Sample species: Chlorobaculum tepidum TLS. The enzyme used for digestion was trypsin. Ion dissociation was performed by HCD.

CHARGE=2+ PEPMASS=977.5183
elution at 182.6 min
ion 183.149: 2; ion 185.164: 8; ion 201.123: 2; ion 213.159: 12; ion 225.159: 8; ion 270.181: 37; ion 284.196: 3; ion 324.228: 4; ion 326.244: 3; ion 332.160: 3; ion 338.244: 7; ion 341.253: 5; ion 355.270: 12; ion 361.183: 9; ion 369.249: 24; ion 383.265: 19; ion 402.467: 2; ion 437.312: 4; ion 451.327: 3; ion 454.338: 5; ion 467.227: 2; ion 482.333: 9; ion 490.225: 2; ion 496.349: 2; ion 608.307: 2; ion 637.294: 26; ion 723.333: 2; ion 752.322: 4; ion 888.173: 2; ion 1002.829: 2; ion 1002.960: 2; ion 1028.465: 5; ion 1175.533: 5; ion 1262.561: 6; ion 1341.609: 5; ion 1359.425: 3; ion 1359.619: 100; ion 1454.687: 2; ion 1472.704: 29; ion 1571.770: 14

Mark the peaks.
185.164 int. VI-CO | 213.159 int. VI | 270.181 b3 | 326.244 int. IVL | 332.160 int. PSF | 355.270 a4 | 361.183 y3 | 369.249 int. GVIV | 383.265 b4 | 454.338 a5 | 482.333 b5 | 490.225 y4 | 608.307 int. PSFYL | 637.294 y5 | 723.333 int. PSFYLD | 752.322 y6 | 1028.465 y8 | 1175.533 y9 | 1262.561 y10 | 1341.609 y11-H2O | 1359.619 y11 | 1454.687 y12-H2O | 1472.704 y12 | 1571.770 y13

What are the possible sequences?
IGVIVLPSFYLDFEGER
ID confidence: firm
Could also be: nothing close

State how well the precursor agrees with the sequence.
Since the calculated m/z is 977.5197, the error works out to -1.4 ppm.